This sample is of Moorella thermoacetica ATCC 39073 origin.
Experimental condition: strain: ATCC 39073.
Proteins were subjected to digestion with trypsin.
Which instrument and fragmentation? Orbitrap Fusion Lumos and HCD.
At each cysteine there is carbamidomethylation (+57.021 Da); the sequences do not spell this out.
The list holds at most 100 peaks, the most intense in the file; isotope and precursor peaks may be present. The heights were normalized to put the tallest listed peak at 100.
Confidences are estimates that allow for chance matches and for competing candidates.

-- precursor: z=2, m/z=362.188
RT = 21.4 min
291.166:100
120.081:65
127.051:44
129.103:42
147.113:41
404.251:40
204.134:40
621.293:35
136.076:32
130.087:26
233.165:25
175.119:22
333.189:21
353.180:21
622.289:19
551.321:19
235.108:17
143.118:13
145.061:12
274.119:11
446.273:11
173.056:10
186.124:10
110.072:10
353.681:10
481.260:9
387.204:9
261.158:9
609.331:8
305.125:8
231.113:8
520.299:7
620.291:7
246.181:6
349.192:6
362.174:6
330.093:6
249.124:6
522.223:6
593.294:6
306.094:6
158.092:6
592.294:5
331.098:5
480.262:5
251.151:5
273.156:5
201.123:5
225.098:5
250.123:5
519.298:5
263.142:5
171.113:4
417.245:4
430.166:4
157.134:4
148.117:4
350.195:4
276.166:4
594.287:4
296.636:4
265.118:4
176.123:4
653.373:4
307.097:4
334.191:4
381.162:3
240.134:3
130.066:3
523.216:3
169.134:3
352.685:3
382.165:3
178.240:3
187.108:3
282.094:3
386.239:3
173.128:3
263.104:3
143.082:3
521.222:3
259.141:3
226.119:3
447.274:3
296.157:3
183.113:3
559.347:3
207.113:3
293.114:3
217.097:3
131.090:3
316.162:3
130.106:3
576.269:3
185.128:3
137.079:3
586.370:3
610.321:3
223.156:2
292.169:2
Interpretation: GDFISGK
Conf.: 0.98
Close rivals: none
Modified residues: none | Monoisotopic mass: 722.3599 Da | Share of listed intensity explained: 52% | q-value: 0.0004 | From protein: RNA binding S1 (Moth_0352, Q2RLK3) | Measured neutral mass: 722.361 Da
Fragment annotation: 291.166 (y3); 120.081 (F immonium); 129.103 (y1-H2O); 147.113 (y1); 404.251 (y4); 204.134 (y2); 130.087 (y1-NH3); 233.165 (FI-CO internal); 353.180 (precursor-H2O++); 551.321 (y5); 235.108 (DF-CO internal); 145.061 (a2); 173.056 (b2); 186.124 (y2-H2O); 353.681 (precursor-H2O++ isotope); 261.158 (FI internal); 273.156 (y3-H2O); 201.123 (IS internal); 148.117 (y1 isotope); 276.166 (y5++); 187.108 (y2-NH3); 386.239 (y4-H2O); 173.128 (IS-CO internal); 263.104 (DF internal); 183.113 (IS-H2O internal); 131.090 (y1-NH3 isotope); 130.106 (y1-H2O isotope); 292.169 (y3 isotope)